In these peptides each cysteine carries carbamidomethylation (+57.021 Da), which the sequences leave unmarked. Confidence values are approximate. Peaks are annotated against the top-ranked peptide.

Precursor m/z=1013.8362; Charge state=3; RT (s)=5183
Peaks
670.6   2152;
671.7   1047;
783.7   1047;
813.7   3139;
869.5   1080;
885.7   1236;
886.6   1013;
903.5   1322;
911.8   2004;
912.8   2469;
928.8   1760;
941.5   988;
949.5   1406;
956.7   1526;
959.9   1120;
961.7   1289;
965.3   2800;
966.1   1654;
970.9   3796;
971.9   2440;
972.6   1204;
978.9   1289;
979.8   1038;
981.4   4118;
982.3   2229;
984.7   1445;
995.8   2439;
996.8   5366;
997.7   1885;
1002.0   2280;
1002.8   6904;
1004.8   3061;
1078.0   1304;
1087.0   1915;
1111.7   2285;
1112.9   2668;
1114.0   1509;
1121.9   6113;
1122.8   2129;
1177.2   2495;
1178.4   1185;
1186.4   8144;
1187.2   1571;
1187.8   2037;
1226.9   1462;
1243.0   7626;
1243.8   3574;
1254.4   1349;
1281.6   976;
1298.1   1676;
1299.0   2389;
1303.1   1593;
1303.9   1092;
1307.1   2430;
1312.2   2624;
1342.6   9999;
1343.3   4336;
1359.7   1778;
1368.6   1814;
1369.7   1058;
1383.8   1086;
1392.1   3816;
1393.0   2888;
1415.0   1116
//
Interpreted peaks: 1111.7 y10 | 813.7 y14^2 | 1121.9 y19^2 | 1186.4 y20^2 | 1243.0 y21^2 | 1342.6 y23^2 | 1392.1 y24^2 | 970.9 y25^3 | 869.5 b8 | 1254.4 b21^2 | 1368.6 y12 or b23^2
Leading candidate: EKVAQLEAQCQEPCK[+14.0157]DTVQIHDITGK [50%]; or EKVAQLEAQCQEPCKD[+14.0157]TVQIHDITGK [30%]; or EKVAQLEAQCQE[+14.0157]PCKDTVQIHDITGK [5%]; or anything else [15%]
Localization is not certain.
Protein: Fibrinogen gamma chain (FGG, P02679); Protein positions: 152-177; Organism: Homo sapiens; Measured neutral mass: 3038.487 Da

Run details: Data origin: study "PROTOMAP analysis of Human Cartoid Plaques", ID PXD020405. The biological source of the sample is Homo sapiens. The sample was digested using trypsin. Fragmentation method: CID. Fragment masses are of low resolution, good to about 0.5 m/z.